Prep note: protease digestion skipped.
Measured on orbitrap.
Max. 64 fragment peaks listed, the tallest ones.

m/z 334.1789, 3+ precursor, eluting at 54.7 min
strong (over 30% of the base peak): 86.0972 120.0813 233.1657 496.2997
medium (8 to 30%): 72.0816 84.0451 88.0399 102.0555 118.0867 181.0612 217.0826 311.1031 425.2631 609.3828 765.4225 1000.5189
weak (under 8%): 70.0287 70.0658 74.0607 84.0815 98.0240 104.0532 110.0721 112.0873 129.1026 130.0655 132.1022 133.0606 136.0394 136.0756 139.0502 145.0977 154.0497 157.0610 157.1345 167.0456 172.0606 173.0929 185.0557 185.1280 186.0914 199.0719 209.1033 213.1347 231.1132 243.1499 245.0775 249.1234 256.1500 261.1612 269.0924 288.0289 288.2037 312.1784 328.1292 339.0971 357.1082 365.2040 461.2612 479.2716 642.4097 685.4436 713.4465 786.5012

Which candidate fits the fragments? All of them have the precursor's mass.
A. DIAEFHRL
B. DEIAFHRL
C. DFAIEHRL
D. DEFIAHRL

D, sequence DEFIAHRL. Matched b and y ions by option: 4 for A, 5 for B, 4 for C and 7 for D.

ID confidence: 99%
Fragment matches: 84.0451 -> E-H2O immonium | 86.0972 -> L/I immonium | 88.0399 -> a1 | 102.0555 -> E immonium | 110.0721 -> H immonium | 112.0873 -> R-NH3 immonium | 120.0813 -> F immonium | 132.1022 -> y1 | 157.1345 -> internal IA-CO | 185.1280 -> internal IA | 209.1033 -> internal AH | 213.1347 -> y3++ | 217.0826 -> a2 | 233.1657 -> internal FI-CO | 245.0775 -> b2 | 261.1612 -> internal FI | 288.2037 -> y2 | 365.2040 -> internal AHR | 425.2631 -> y3 | 479.2716 -> y4-NH3 | 496.2997 -> y4 | 609.3828 -> y5 | 1000.5189 -> parent